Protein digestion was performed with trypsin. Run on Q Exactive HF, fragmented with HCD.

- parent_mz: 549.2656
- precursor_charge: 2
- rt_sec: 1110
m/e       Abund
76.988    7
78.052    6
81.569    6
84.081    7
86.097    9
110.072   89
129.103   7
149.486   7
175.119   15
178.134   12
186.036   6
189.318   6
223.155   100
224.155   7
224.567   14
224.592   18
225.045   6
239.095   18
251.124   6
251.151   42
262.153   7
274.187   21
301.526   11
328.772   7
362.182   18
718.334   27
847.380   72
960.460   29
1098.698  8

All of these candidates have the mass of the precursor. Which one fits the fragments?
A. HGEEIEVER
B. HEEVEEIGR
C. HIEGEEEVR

It's C: HIEGEEEVR. Per candidate, the matched b and y ions number 2 for A, 2 for B and 6 for C.

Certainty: 99%
Fragment assignments: 175.119 y1, 274.187 y2, 718.334 y6, 847.380 y7, 960.460 y8, 251.151 b2, 362.182 b3-18, 223.155 a2, 86.097 imm L/I, 110.072 imm H